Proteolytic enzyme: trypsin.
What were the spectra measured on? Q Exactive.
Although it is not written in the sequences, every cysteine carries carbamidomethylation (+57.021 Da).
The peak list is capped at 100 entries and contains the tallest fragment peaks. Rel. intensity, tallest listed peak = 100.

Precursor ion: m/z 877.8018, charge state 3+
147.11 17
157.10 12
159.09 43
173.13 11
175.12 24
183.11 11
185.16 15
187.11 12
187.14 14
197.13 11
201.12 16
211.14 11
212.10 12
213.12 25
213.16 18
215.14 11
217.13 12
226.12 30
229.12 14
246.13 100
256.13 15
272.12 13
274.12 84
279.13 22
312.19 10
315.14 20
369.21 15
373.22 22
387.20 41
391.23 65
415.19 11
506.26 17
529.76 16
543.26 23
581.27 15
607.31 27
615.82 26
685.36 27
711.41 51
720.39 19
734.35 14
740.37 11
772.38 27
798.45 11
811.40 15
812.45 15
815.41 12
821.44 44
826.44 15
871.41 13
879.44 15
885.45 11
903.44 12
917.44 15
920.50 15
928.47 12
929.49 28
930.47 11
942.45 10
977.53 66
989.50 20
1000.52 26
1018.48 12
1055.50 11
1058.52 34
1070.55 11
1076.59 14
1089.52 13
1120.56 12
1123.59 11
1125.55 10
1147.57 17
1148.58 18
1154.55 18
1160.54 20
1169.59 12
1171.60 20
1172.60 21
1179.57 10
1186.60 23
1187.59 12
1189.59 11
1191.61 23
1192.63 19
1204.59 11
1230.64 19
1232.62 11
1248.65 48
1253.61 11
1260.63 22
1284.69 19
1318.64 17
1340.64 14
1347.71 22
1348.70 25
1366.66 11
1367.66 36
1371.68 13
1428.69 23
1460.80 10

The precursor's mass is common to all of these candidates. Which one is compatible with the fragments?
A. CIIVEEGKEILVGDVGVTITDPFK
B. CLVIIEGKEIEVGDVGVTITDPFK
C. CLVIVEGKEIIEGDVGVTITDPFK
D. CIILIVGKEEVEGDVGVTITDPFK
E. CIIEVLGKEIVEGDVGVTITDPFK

Option A: CIIVEEGKEILVGDVGVTITDPFK. Per candidate, the matched b and y ions number 20 for A, 15 for B, 13 for C, 14 for D and 14 for E.

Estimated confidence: 99%
Matched peaks: 147.11 y1, 246.13 a2, 272.12 int(VGD), 274.12 b2, 373.22 y3-H2O, 387.20 b3, 391.23 y3, 506.26 y4, 529.76 b9(2+), 607.31 y5, 615.82 y12-H2O(2+), 720.39 y6, 821.44 y7, 920.50 y8, 977.53 y9, 1000.52 y19-NH3(2+), 1058.52 b9, 1076.59 y10, 1169.59 b22(2+), 1171.60 b10, 1172.60 b10 M+1, 1191.61 y11, 1230.64 y12-H2O, 1248.65 y12, 1284.69 b11, 1347.71 y13, 1460.80 y14